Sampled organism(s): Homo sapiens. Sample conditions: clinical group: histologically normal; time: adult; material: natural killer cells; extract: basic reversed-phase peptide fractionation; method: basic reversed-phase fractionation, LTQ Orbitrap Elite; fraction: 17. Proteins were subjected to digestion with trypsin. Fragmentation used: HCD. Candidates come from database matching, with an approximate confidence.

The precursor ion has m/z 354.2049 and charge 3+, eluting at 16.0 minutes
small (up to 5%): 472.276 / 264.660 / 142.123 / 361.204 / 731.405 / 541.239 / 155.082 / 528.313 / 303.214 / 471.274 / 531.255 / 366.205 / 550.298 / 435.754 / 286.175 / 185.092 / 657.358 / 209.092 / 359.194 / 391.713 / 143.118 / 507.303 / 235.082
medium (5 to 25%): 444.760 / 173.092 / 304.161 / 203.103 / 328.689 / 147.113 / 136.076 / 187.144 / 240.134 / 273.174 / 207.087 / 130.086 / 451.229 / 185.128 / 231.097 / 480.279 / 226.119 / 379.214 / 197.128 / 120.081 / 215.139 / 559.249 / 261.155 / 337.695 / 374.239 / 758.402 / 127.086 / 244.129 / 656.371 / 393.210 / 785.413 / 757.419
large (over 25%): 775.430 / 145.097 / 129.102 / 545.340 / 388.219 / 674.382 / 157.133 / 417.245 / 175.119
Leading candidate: TAITEKLER 99%
Calculated monoisotopic mass: 1059.5924 Da | Mass error: +0.4 ppm | Species: Homo sapiens
Peak annotations: y1 175.119, y2 304.161, y3 417.245, y4 545.340, y4(2+) 273.174, y5 674.382, y5(2+) 337.695, y6 775.430, y6(2+) 388.219, y7(2+) 444.760, y8(2+) 480.279, b2 173.092, b3 286.175, y4-NH3 528.313, y4-NH3(2+) 264.660, y5-H2O 656.371, y5-NH3 657.358, y5-H2O(2+) 328.689, y6-H2O 757.419, y6-NH3 758.402, y6-H2O(2+) 379.214, y7-H2O(2+) 435.754, y8-H2O(2+) 471.274, b2-H2O 155.082, a2 145.097, internal AI-CO 157.133, internal AI 185.128, internal IT-CO 187.144, internal IT-H2O 197.128, internal TE-CO 203.103, internal IT 215.139, internal TE 231.097, internal TEK 359.194, internal ITEK 472.276